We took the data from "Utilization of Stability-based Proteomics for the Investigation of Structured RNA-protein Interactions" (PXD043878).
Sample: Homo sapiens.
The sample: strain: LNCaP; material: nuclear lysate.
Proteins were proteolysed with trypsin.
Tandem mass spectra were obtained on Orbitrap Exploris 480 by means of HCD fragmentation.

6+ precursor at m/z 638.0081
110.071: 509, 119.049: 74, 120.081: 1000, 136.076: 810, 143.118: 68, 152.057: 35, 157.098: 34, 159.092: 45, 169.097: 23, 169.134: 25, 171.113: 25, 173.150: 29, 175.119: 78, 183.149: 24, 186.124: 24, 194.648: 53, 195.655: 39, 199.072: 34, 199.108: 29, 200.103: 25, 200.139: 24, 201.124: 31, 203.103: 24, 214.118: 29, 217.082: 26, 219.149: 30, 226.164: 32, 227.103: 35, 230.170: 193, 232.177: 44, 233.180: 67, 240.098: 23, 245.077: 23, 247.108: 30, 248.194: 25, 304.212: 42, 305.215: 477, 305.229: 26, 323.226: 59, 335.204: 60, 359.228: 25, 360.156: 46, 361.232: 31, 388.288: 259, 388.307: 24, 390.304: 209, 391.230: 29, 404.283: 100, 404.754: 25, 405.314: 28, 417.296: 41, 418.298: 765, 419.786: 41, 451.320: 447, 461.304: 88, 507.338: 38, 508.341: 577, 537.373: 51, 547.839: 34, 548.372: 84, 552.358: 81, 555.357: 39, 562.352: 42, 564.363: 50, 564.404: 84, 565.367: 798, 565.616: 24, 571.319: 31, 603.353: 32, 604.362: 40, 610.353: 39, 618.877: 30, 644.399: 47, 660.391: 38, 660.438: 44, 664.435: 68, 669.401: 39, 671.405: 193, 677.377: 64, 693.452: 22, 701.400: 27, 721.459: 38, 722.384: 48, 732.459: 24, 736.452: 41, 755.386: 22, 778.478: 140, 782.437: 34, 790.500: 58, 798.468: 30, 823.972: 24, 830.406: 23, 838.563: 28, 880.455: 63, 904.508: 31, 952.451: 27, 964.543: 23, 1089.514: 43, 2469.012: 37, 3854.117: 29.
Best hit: (tmtpro)-IFVGGIK(tmtpro)EDTEEHHLRDYFEQYGK(tmtpro) - 90%
Modified residues: a TMTpro tag on the N-terminus, a TMTpro tag on K7 and a TMTpro tag on K24
Molecular formula: C156[13C]21H267N37[15N]6O50
Precursor error: -3.9 ppm
Explained intensity: 68%
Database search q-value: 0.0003
Measured neutral mass: 3822.005 Da
Matched peaks:
m/z 120.081: imm(F)
m/z 136.076: imm(Y)
m/z 565.367: b2
m/z 418.298: b1
m/z 508.341: y2
m/z 110.071: imm(H)
m/z 305.215: cleaved tag
m/z 451.320: y1
m/z 390.304: a1
m/z 671.405: y3
m/z 778.478: b5
m/z 143.118: int(GI-CO)
m/z 664.435: b3
m/z 677.377: int(K(tmtpro)ED)
m/z 880.455: y11++
m/z 537.373: a2
m/z 660.438: int(GGIK(tmtpro))
m/z 562.352: int(K(tmtpro)E)
m/z 721.459: b4
m/z 157.098: int(VG)
m/z 199.072: int(DT-H2O)
m/z 782.437: y4-NH3
m/z 226.164: y1++
m/z 214.118: int(VGG)
m/z 217.082: int(DT)
m/z 171.113: int(GI)
m/z 732.459: int(GIK(tmtpro)E)
m/z 245.077: int(ED)
m/z 755.386: y9++